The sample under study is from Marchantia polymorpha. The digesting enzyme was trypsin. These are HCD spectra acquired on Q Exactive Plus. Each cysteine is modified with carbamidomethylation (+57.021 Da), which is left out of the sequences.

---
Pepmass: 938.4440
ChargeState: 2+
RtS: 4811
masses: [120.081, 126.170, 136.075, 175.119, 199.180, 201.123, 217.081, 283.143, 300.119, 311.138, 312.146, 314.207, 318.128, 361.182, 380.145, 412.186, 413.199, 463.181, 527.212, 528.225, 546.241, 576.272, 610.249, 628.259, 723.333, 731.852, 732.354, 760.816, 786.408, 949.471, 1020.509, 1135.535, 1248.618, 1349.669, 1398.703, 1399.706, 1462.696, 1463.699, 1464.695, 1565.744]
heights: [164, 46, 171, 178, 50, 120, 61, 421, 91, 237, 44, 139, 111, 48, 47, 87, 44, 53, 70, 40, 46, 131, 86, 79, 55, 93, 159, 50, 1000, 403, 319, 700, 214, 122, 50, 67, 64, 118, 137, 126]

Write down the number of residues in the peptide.
The peptide has 16 residues.

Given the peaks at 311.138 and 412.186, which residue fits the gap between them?
Measured gap 101.048 versus residue mass 101.048: a match to threonine (T).

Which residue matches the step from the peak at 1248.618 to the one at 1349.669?
That is a gap of 101.051, so it matches threonine (T) (residue mass 101.048).

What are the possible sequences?
FYTDTIDAYPLSQADR
Match probability: 0.99
Runners-up: none close

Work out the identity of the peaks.
786.408 y7, 1135.535 y10, 283.143 a2, 949.471 y8, 1020.509 y9, 311.138 b2, 1248.618 y11, 175.119 y1, 136.075 immonium Y, 120.081 immonium F, 1464.695 y13, 576.272 y5, 1565.744 y14, 1349.669 y12, 201.123 LS internal, 318.128 TDT internal, 300.119 TDT-H2O internal, 412.186 b3, 610.249 b5-H2O, 628.259 b5, 527.212 b4, 217.081 TD internal, 723.333 b6-H2O, 361.182 y3, 380.145 YTD internal